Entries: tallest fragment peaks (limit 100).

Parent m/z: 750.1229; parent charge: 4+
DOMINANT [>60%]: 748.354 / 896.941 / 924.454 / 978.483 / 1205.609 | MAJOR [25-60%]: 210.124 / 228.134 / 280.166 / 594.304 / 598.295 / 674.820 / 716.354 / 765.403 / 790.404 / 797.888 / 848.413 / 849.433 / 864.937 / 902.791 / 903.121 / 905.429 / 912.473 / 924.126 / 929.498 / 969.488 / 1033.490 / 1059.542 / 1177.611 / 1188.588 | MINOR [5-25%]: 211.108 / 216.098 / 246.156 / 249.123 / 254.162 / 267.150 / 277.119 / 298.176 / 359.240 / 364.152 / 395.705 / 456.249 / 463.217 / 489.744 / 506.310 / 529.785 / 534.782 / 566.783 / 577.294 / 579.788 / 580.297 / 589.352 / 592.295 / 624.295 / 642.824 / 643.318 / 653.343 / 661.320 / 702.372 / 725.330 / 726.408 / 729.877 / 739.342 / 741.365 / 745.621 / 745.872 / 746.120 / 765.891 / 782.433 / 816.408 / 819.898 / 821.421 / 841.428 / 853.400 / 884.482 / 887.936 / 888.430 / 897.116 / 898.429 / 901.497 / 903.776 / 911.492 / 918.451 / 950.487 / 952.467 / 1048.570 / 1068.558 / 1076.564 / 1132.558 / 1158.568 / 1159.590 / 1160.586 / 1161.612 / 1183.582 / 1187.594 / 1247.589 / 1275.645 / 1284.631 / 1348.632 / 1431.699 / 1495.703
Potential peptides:
- QVPRPGFFFEPTVFTDVQDHM(+15.99)FIAR - 0.99
Modifications: oxidation on M21 | Formula: C140H201N35O37S | Calculated monoisotopic mass: 2996.4643 Da | Precursor error: -0.6 ppm | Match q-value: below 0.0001 | Source protein: 10-formyltetrahydrofolate dehydrogenase (ALDH1L1, E1BMG9) | Protein's organism: Bos taurus
What each peak is: 246.156 (y_2 +AR), 359.240 (y_3 +I), 506.310 (y_4 +F), 653.343 (y_5 +M(+15.99)), 790.404 (y_6 +H), 395.705 (y_6 2+), 905.429 (y_7 +D), 1033.490 (y_8 +Q), 1132.558 (y_9 +V), 566.783 (y_9 2+), 1247.589 (y_10 +D), 624.295 (y_10 2+), 1348.632 (y_11 +T), 674.820 (y_11 2+), 1495.703 (y_12 +F), 748.354 (y_12 2+), 797.888 (y_13 2+ +V), 848.413 (y_14 2+ +T), 896.941 (y_15 2+ +P), 598.295 (y_15 3+), 924.126 (y_23 3+), 228.134 (b_2 +QV), 782.433 (b_7), 929.498 (b_8 +F), 1076.564 (b_9 +F), 1205.609 (b_10 +E), 726.408 (y_6-CH4SO), 841.428 (y_7-CH4SO), 969.488 (y_8-CH4SO), 1068.558 (y_9-CH4SO), 534.782 (y_9-CH4SO 2+), 1183.582 (y_10-CH4SO), 592.295 (y_10-CH4SO 2+), 1284.631 (y_11-CH4SO), 1431.699 (y_12-CH4SO), 716.354 (y_12-CH4SO 2+), 765.891 (y_13-CH4SO 2+), 816.408 (y_14-CH4SO 2+), 864.937 (y_15-CH4SO 2+), 887.936 (y_15-H2O 2+), 888.430 (y_15-NH3 2+), 210.124 (b_2-H2O), 211.108 (b_2-NH3), 765.403 (b_7-NH3), 911.492 (b_8-H2O), 912.473 (b_8-NH3), 456.249 (b_8-H2O 2+), 1059.542 (b_9-NH3), 529.785 (b_9-H2O 2+), 1187.594 (b_10-H2O), 1188.588 (b_10-NH3), 594.304 (b_10-H2O 2+), 642.824 (b_11-H2O 2+), 643.318 (b_11-NH3 2+), 924.454 (b_16-H2O 2+), 1048.570 (a_9), 1177.611 (a_10), 745.621 (precursor-H2O 4+), 745.872 (precursor-NH3 4+), 249.123 (int FT), 254.162 (int PR), 277.119 (int FE), 280.166 (int PTV-H2O), 298.176 (int PTV), 364.152 (int FTD), 463.217 (int VFTD), 661.320 (int PTVFTD), 702.372 (int PRPGFF), 725.330 (int PGFFFE), 746.120 (precursor-NH3 4+ M+1)

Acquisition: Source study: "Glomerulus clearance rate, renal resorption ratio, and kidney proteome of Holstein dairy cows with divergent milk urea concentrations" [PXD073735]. Species of origin: Bos taurus. Experimental condition: strain: German Holstein; material: kidney cortex and medulla; medium: total mixed ration, 15% crude protein. Digestion of the proteins employed trypsin. Acquired on Q Exactive HF.